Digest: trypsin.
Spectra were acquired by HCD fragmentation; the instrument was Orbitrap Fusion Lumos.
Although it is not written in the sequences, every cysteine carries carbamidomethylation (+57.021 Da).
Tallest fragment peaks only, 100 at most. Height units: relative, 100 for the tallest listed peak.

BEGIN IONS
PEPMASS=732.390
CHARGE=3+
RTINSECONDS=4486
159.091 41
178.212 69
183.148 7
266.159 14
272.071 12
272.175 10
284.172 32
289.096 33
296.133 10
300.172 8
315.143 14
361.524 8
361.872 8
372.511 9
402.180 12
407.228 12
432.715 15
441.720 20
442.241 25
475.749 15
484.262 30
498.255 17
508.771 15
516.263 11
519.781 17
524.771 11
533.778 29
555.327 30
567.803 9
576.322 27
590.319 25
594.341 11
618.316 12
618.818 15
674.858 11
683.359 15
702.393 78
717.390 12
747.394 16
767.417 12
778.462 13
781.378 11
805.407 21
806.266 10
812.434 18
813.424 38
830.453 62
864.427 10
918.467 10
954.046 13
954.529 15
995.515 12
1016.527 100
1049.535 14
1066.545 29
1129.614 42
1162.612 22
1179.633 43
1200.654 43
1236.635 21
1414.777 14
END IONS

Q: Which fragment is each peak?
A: 284.172 -> y2, 442.241 -> y4, 555.327 -> y5, 702.393 -> y6, 830.453 -> y7, 1016.527 -> y8, 508.771 -> y8^2+, 1129.614 -> y9, 1200.654 -> y10, 1414.777 -> y12, 954.046 -> y15^2+, 289.096 -> b2, 402.180 -> b3, 781.378 -> b5, 441.720 -> b6^2+, 995.515 -> b7, 498.255 -> b7^2+, 1066.545 -> b8, 533.778 -> b8^2+, 1179.633 -> b9, 590.319 -> b9^2+, 683.359 -> b10^2+, 747.394 -> b11^2+, 266.159 -> y2-H2O, 812.434 -> y7-H2O, 813.424 -> y7-NH3, 767.417 -> y13-H2O^2+, 272.071 -> b2-NH3, 864.427 -> b6-H2O, 432.715 -> b6-H2O^2+, 524.771 -> b8-H2O^2+, 1162.612 -> b9-NH3, 272.175 -> int(LW-CO), 296.133 -> int(SAH), 300.172 -> int(LW), 315.143 -> int(WQ), 594.341 -> int(LK(gg)HT), 159.091 -> immonium W

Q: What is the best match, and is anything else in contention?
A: CQLK(gg)HTIALWQFLSAHK (prob. 0.99)

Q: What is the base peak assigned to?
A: Ion y8 is the peak at m/z 1016.527: the last 8 residues (WQFLSAHK), charge 1+.

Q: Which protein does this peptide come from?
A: E3 ubiquitin-protein ligase RNF213 (RNF213, Q63HN8), residues 5070 to 5086.

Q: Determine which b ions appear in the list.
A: b2, b3, b5, b6, b7, b8, b9, b10 and b11.